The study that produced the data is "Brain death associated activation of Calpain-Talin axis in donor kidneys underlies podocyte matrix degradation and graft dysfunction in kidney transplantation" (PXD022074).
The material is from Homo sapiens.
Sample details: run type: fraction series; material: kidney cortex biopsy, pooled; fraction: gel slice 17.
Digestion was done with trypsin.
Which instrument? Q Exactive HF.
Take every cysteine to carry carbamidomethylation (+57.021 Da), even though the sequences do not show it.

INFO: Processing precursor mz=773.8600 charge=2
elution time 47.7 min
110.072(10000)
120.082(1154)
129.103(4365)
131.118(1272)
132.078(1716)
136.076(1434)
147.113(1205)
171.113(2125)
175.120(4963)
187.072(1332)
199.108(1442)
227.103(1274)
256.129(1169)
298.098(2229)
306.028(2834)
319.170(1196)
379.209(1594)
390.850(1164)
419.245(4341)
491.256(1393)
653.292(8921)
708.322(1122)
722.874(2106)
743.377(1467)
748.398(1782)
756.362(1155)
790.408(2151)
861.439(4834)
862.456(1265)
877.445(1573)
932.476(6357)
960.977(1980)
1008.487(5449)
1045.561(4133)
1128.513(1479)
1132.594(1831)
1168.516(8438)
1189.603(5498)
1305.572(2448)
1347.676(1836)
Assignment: LQHCMELTDLMR 0.99
Bond coverage: 7 of 11
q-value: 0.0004
Precursor neutral mass: 1545.705 Da
Residues the ladder does not order: L1-Q2, L7-D9, L10-M11
Peak assignments:
mz,ion
110.072,imm H
175.120,y1+
298.098,internal HC
379.209,b3+
419.245,y3+
653.292,y10++
708.322,y11-H2O++
748.398,y6+
877.445,y7+
1008.487,y8+
1168.516,y9+
1305.572,y10+
Apparently also in the isolation window: TPGTGSLAAAVETASGR/2 at m/z 773.40, with b2+ 199.108, b3+ 256.129, y3+ 319.170, y5+ 491.256, y8+ 790.408, y9+ 861.439, y10+ 932.476, y11+ 1045.561, y12+ 1132.594